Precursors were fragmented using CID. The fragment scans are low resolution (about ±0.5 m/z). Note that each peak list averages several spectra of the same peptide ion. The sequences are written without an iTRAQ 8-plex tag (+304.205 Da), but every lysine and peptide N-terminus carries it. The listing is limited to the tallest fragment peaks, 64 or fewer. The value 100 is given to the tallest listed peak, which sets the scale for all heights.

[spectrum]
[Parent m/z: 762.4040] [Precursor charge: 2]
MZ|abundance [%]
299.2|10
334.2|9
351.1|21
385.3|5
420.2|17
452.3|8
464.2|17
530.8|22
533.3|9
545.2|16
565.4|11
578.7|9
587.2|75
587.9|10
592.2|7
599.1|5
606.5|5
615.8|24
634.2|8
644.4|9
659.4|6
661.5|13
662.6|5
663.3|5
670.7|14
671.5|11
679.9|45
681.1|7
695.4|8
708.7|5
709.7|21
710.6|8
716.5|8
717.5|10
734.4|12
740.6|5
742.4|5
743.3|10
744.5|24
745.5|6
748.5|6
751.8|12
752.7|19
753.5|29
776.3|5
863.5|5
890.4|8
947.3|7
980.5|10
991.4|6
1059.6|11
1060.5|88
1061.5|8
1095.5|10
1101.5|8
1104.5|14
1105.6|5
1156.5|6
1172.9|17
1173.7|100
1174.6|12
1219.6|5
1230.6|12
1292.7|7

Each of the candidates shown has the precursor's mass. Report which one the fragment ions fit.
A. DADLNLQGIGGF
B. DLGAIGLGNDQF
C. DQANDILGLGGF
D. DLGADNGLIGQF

It is D, DLGADNGLIGQF. Matched b and y ions stand at 4 for A, 7 for B, 2 for C and 16 for D.

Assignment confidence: 99%
Fragment ions: 1173.7 is b9, 1060.5 is b8, 753.5 is parent-H2O++, 351.1 is y3, 464.2 is y4, 420.2 is b1, 1104.5 is y11, 661.5 is b4, 1230.6 is b10, 1174.6 is b9 iso1, 533.3 is b2, 644.4 is b4-NH3, 334.2 is y3-NH3, 1061.5 is b8 iso1, 634.2 is y6, 890.4 is b6, 947.3 is b7, 991.4 is y10, 1156.5 is b9-NH3, 1105.6 is y11 iso1, 863.5 is y8, 776.3 is b5, 662.6 is b4 iso1